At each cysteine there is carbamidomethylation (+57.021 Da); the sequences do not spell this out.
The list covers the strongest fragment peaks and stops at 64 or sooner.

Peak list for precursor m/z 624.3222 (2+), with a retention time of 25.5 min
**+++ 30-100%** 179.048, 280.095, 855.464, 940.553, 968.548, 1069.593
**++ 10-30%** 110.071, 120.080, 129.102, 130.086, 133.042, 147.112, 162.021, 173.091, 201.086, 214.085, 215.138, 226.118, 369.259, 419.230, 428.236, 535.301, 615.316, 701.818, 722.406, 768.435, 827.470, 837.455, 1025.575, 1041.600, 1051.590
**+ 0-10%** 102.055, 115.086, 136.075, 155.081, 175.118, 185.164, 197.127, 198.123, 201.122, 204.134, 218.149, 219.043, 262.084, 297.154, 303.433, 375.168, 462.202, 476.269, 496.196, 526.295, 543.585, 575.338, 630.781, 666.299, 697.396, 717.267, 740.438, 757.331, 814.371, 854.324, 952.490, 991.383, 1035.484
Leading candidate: VLRPGSSASLTC (0.99)
Modified residues: only the fixed ones
Error: -3.3 ppm
Termini: one end was not made by the enzyme
Stretches of unproven order: V1-L2, P4-S7
Fragment annotation:
133.042	imm. C(cam)
155.081	int PG
179.048	y1
185.164	a2
197.127	int LT-H2O
201.122	int SL
215.138	int LT
262.084	y2-H2O
280.095	y2
369.259	b3
375.168	y3-H2O
419.230	b9-H2O^2+
428.236	b9^2+
462.202	y4-H2O
476.269	b10-NH3^2+
526.295	b11-H2O^2+
535.301	b11^2+
615.316	precursor-H2O^2+
697.396	b7
740.438	a8
768.435	b8
827.470	a9
837.455	b9-H2O
855.464	b9
940.553	a10
968.548	b10
1035.484	y10
1041.600	a11
1051.590	b11-H2O
1069.593	b11

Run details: Peptides were generated by digestion with trypsin. Spectra from Q Exactive HF-X.